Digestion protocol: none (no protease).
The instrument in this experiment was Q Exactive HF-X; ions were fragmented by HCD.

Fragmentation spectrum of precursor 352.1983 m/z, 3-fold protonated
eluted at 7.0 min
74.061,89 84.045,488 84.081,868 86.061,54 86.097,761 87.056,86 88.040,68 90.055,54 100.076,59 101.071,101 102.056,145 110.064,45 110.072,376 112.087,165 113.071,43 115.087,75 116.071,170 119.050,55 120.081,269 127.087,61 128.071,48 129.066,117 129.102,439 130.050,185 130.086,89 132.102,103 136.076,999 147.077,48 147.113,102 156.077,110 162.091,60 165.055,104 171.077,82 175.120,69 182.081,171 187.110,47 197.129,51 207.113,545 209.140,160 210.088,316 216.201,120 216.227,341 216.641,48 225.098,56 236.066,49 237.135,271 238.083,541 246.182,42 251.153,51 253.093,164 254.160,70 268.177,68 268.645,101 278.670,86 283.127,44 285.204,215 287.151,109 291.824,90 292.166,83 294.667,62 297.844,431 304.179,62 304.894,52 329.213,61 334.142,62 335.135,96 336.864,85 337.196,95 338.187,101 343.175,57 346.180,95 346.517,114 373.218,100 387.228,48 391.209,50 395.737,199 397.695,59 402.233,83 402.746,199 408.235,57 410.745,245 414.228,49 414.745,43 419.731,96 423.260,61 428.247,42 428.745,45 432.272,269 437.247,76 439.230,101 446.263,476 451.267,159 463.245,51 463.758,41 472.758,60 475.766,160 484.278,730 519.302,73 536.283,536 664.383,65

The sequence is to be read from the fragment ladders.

A precursor at m/z 352.1983 with charge 3+ means a neutral mass of 1053.573 Da.

y ions read from the C-terminal end; the starting point is water plus a proton (19.018):
y1 182.081: +163.063 = Y
y2 283.127: +101.046 = T
y3 439.230: +156.103 = R
y4 536.283: +97.053 = P
y5 664.383: +128.100 = K
Step from the final y ion to the whole peptide (MH+): 390.20 = a stretch of undetermined residues

Series: b; read from: N-terminus; start: a proton (1.007):
b ion 391.209: +390.202 = a stretch of undetermined residues
b ion 519.302: +128.093 = K

Reading, N- to C-terminus: [gap 390.202]KPRTY (unresolved stretches are given as masses).

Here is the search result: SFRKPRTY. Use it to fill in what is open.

SFR weighs 390.202, for the gap of 390.202.
The peptide's calculated mass is 1053.572 Da.

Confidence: near certain, 99%
Peak assignments: 136.076 Y immonium, 84.081 K-NH3 immonium, 484.278 y7++, 207.113 a2, 536.283 y4, 120.081 F immonium, 432.272 internal FRK, 410.745 y6++, 182.081 y1, 112.087 R-NH3 immonium, 475.766 y7-NH3++, 439.230 y3, 268.645 y4++, 74.061 T immonium, 402.233 y6-NH3++, 519.302 b4, 664.383 y5, 251.153 b4-H2O++, 391.209 b3, 428.745 b7-NH3++, 283.127 y2, 428.247 b7-H2O++